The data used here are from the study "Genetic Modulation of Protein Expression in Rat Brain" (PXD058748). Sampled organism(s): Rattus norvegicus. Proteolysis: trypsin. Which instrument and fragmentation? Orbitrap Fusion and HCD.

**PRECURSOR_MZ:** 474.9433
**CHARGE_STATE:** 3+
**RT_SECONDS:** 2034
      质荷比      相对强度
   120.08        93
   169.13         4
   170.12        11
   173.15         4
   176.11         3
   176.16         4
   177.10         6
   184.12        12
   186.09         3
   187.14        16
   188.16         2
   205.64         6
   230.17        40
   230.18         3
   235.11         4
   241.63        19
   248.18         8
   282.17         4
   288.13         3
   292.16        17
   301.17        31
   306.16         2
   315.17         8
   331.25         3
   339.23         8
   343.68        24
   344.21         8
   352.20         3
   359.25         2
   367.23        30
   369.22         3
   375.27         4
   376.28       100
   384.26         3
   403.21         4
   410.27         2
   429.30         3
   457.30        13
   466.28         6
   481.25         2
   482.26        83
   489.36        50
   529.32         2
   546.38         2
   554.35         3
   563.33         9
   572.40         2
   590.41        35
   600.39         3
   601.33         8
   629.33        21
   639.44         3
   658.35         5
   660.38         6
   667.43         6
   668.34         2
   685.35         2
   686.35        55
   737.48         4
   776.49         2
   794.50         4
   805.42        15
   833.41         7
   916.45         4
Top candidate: (+229.16)-HDFGFTIK(+229.16)
Posterior probability: 0.99
Theoretical neutral mass: 1421.8073 Da; Intensity explained: 74%; Bond coverage: 7 of 7; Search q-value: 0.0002; Order not shown by the fragments: none
Peak identities: immonium F 120.08; b1(2+) 184.12; cleaved tag 230.17; b2(2+) 241.63; b3-18(2+) 306.16; b3(2+) 315.17; a1 339.23; b4(2+) 343.68; y1-17 359.25; b1 367.23; y1 376.28; b2 482.26; y2 489.36; y3-18 572.40; y3 590.41; a3 601.33; b3 629.33; a4 658.35; b4-18 668.34; b4 686.35; y4 737.48; y5-18 776.49; y5 794.50; a5 805.42; b5 833.41; b6-18 916.45
Another precursor seems to contribute: (+229.16)-NLPLPPPPPPR [z=3] - y3 369.22; b2 457.30; y4 466.28; b3 554.35; y5 563.33; y6 660.38; b4 667.43